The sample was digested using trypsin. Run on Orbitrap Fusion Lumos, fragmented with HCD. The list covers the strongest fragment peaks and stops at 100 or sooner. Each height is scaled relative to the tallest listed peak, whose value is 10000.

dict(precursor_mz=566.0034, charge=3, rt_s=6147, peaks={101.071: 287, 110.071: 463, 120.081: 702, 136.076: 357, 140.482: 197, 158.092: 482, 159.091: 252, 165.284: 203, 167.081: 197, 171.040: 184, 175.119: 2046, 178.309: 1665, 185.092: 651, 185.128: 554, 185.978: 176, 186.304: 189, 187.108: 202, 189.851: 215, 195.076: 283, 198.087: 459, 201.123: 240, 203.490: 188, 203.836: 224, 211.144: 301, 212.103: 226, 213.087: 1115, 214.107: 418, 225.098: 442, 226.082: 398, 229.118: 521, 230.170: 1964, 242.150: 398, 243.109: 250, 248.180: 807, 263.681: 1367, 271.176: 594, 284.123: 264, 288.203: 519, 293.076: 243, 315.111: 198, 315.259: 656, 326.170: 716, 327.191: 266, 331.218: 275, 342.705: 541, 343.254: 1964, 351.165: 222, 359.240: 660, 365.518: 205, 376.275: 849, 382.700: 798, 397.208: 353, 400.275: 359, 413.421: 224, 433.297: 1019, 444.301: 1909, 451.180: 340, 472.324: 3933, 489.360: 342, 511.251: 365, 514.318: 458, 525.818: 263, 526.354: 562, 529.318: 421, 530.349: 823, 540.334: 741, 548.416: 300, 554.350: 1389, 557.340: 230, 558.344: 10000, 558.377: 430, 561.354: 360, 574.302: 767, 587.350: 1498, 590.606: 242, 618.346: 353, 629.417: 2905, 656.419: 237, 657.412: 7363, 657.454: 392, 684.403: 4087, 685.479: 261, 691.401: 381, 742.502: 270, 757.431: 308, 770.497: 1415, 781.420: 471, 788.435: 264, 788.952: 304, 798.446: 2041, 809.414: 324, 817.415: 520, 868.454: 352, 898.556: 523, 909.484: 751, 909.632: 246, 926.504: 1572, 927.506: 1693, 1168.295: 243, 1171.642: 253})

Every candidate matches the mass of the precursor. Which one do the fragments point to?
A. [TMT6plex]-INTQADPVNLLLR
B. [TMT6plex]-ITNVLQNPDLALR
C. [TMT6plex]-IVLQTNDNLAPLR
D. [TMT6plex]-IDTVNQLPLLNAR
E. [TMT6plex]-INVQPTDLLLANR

Choose B, [TMT6plex]-ITNVLQNPDLALR.

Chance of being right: 99%
Ion assignments: b3 = 558.344; b4 = 657.412; y6 = 684.403; y4 = 472.324; a4 = 629.417; y1 = 175.119; y7 = 798.446; intact tag = 230.170; b1 = 343.254; b2 = 444.301; y8 M+1 = 927.506; y8 = 926.504; y5 = 587.350; b5 = 770.497; int. PD = 213.087; a3 = 530.349; y8-NH3 = 909.484; b3-H2O = 540.334; int. PDL = 326.170; y3 = 359.240; a1 = 315.259; int. PD-CO = 185.092; y2-NH3 = 271.176; int. LA = 185.128; y6 2+ = 342.705; b6 = 898.556; int. DL = 229.118; y2 = 288.203; y1-NH3 = 158.092; y7-NH3 = 781.420; int. LQ = 242.150; int. PDLA = 397.208; y11-NH3 2+ = 618.346; Imm-Q = 101.071; a5 = 742.502; int. QN = 243.109; int. DL-CO = 201.123; int. NP = 212.103